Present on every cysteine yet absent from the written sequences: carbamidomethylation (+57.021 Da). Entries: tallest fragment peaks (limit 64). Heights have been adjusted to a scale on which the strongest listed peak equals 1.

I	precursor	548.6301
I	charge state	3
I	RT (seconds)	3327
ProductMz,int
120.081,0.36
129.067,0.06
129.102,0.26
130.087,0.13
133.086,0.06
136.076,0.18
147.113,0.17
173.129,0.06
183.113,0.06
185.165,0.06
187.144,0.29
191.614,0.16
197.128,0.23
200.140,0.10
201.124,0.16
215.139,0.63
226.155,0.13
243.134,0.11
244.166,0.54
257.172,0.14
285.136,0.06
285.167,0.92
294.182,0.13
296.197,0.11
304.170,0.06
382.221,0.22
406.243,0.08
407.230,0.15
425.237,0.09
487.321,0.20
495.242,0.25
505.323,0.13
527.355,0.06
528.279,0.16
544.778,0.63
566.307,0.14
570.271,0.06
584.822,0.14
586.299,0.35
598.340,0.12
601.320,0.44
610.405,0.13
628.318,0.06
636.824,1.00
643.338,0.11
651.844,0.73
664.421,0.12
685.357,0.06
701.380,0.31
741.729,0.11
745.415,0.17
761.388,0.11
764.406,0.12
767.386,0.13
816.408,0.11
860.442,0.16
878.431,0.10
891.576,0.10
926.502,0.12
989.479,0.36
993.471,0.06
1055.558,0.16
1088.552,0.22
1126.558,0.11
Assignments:
147.113: y1 +K
598.340: y5
745.415: y6 +F
860.442: y7 +D
989.479: y8 +E
495.242: y8(2+)
1088.552: y9 +V
544.778: y9(2+)
601.320: y10(2+) +L
651.844: y11(2+) +T
701.380: y12(2+) +V
243.134: b2 +EI
129.102: y1-H2O
130.087: y1-NH3
643.338: y11-NH3(2+)
425.237: b4-H2O
215.139: a2
120.081: immonium F
Peptide: EIVTLVEDFHRASK, confident, 99%
Theoretical neutral mass: 1642.8679 Da
Precursor mass error: +0.4 ppm
Bond coverage: 9 of 13
Source protein: Zinc finger protein 174 (ZNF174, Q15697)
Location: 116-129
Order not fixed by the main ion series: E1-I2, H10-S13

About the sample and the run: Organism: Homo sapiens. The digestion used trypsin. Fragmentation was done with HCD.